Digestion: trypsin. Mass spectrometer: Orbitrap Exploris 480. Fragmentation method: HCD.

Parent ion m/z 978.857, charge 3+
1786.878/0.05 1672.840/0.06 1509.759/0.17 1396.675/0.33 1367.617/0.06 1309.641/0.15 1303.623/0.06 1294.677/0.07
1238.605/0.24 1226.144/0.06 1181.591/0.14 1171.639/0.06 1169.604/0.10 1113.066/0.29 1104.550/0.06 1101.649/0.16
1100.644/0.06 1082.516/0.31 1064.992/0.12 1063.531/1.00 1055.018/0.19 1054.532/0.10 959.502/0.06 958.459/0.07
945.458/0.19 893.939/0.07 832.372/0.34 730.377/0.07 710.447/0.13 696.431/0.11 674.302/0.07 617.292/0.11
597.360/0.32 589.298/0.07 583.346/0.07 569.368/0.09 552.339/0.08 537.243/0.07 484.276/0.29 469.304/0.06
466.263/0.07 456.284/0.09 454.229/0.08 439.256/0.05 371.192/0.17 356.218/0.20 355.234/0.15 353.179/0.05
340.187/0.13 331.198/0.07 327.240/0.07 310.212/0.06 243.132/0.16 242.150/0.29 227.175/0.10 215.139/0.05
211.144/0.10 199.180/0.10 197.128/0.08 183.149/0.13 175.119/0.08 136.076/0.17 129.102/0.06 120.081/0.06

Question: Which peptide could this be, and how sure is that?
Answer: GAIIELLVPLENYLSAGVHIGTHTC(+57.02)TR
Chance of being right: 99%
Also possible: none

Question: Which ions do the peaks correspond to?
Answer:
| m/z | ion |
|---|---|
| 136.076 | Y immonium |
| 175.119 | y1 |
| 183.149 | int PL-CO |
| 197.128 | int VP |
| 199.180 | int II-CO |
| 211.144 | int PL |
| 215.139 | int IE-CO |
| 227.175 | int II |
| 242.150 | b3 |
| 243.132 | int IE |
| 310.212 | int LVP |
| 327.240 | a4 |
| 340.187 | int PLE |
| 355.234 | b4 |
| 356.218 | int IIE |
| 439.256 | int VPLE |
| 454.229 | int PLEN |
| 456.284 | a5 |
| 466.263 | b5-H2O |
| 469.304 | int IIEL |
| 484.276 | b5 |
| 537.243 | y4 |
| 569.368 | a6 |
| 597.360 | b6 |
| 617.292 | int PLENY |
| 674.302 | y5 |
| 710.447 | b7 |
| 730.377 | int PLENYL |
| 832.372 | y7 |
| 893.939 | y16^2 |
| 945.458 | y8 |
| 958.459 | y17^2 |
| 1055.018 | y19-NH3^2 |
| 1063.531 | y19^2 |
| 1082.516 | y9 |
| 1104.550 | y20-NH3^2 |
| 1113.066 | y20^2 |
| 1169.604 | y21^2 |
| 1181.591 | y10 |
| 1226.144 | y22^2 |
| 1238.605 | y11 |
| 1309.641 | y12 |
| 1396.675 | y13 |
| 1509.759 | y14 |
| 1786.878 | y16 |

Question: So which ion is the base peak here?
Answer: mz=1063.531; ion=y19^2; description=the last 19 residues (PLENYLSAGVHIGTHTCTR), charge 2+

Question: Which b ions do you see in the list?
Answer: b3, b4, b5, b6 and b7.